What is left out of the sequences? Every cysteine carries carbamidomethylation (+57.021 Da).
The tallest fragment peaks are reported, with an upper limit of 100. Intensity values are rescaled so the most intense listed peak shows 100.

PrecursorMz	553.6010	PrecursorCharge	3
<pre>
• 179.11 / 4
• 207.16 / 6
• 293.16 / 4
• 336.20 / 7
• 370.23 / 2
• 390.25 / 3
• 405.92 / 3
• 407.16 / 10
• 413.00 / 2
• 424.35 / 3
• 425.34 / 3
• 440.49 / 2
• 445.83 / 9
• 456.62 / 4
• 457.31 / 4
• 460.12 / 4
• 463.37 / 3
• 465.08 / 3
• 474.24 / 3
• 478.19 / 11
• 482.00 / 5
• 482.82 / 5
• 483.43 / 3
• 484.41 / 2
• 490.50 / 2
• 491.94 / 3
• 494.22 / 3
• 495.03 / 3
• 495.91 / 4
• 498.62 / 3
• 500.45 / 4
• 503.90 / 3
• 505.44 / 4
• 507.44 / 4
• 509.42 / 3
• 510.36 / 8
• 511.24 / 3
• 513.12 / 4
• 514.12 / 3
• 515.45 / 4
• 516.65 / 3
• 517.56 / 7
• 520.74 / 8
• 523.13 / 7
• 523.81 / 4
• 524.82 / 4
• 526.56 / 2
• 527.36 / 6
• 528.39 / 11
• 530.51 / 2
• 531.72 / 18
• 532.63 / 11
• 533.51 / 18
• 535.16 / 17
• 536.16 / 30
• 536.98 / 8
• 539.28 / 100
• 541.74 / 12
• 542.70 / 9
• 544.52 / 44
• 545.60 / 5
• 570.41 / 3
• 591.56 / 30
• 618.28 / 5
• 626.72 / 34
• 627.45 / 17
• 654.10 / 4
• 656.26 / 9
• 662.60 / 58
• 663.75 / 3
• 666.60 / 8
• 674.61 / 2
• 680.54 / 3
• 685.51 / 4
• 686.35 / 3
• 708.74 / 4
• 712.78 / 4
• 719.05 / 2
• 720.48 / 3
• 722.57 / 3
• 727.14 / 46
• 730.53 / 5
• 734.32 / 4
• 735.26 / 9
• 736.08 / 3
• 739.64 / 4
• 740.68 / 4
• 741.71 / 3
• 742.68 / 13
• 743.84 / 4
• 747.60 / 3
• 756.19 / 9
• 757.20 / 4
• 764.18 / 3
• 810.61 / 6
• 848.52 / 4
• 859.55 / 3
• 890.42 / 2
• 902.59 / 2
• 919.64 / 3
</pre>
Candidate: [Carbamyl]-YEAAAANRIGEAHDK (prob. 0.80)
Assignments: 656.26 y6; 591.56 y11++; 626.72 y12++; 662.60 y13++; 727.14 y14++; 207.16 b1; 336.20 b2; 407.16 b3; 478.19 b4; 734.32 b7; 890.42 b8; 445.83 b8++

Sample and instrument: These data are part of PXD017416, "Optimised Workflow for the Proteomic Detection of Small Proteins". Sample organism: Bacillus subtilis subsp. subtilis str. 168. Sample details: strain: 168 trp+; material: cells; extract: Lys-C digest; method: LTQ Orbitrap Elite, CID. Fragmentation technique: CID. Fragments were measured at unit resolution, so match them within 0.5 m/z.